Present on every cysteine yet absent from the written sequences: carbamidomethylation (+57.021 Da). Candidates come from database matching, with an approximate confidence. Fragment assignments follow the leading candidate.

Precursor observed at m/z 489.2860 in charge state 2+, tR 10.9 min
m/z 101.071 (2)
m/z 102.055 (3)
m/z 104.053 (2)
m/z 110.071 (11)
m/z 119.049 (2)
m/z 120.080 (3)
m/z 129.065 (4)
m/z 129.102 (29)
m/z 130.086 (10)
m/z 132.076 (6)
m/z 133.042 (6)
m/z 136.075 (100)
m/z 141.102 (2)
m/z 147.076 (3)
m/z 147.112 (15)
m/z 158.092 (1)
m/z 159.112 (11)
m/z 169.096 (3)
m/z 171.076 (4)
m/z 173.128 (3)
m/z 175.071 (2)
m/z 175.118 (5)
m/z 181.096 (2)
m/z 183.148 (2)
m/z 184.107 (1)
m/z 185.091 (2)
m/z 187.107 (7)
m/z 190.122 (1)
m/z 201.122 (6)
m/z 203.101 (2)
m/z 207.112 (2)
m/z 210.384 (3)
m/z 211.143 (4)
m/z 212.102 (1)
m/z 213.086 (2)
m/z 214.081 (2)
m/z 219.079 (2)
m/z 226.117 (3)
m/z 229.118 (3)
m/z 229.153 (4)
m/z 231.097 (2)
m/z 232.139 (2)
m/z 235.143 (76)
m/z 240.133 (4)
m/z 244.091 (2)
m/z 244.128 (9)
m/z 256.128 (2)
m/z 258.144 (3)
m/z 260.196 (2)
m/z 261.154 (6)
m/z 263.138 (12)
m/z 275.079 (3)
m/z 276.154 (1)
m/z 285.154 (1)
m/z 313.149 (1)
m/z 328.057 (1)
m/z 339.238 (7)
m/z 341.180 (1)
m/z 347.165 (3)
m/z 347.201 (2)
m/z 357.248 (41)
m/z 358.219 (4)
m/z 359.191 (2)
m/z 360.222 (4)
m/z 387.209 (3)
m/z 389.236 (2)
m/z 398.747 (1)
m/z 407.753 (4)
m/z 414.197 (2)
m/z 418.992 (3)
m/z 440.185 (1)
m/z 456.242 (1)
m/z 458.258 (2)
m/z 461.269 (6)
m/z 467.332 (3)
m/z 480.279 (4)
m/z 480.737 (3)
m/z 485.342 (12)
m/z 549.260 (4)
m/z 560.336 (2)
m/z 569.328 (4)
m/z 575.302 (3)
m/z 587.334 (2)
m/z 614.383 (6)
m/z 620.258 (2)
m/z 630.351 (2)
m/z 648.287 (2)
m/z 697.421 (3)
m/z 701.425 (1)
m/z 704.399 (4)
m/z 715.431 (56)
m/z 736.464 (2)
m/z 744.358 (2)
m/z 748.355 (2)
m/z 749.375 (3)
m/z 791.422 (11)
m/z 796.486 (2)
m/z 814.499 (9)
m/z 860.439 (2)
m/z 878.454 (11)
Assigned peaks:
| m/z | ion |
|---|---|
| 147.112 | y1 +K |
| 260.196 | y2 +L |
| 357.248 | y3 +P |
| 485.342 | y4 +K |
| 614.383 | y5 +E |
| 715.431 | y6 +T |
| 358.219 | y6++ |
| 814.499 | y7 +V |
| 407.753 | y7++ |
| 263.138 | b2 +YV |
| 129.102 | y1-H2O |
| 130.086 | y1-NH3 |
| 339.238 | y3-H2O |
| 467.332 | y4-H2O |
| 697.421 | y6-H2O |
| 796.486 | y7-H2O |
| 398.747 | y7-H2O++ |
| 235.143 | a2 |
| 480.279 | precursor-H2O++ |
| 173.128 | VT-CO internal |
| 183.148 | PL-CO internal |
| 201.122 | VT internal |
| 203.101 | TE-CO internal |
| 211.143 | PL internal |
| 213.086 | TE-H2O internal |
| 231.097 | TE internal |
| 240.133 | EK-H2O internal |
| 258.144 | EK internal |
| 341.180 | TEK-H2O internal |
| 359.191 | TEK internal |
| 456.242 | TEKP internal |
| 458.258 | VTEK internal |
| 102.055 | imm E |
| 136.075 | imm Y |
Assignment: YVTEKPLK
How sure: secure
Chemical formula: C46H76N10O13
Error: -1.9 ppm
Intensity explained: 67%
Source protein: Gelsolin-like protein 1 (LOC116300251, A0A6P8IEX9)
Protein positions: 180-187
Order not shown by the fragments: none

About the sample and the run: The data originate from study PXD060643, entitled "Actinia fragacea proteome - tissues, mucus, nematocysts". The biological material was derived from Actinia fragacea. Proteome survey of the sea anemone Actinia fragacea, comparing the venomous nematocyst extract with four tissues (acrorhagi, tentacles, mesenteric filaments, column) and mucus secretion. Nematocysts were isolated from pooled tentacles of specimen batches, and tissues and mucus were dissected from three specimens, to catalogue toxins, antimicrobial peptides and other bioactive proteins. Sample details: extract: SDT buffer protein extract, trypsin digest. Proteolysis was carried out with trypsin. MS instrument: Q Exactive HF | fragmentation: HCD.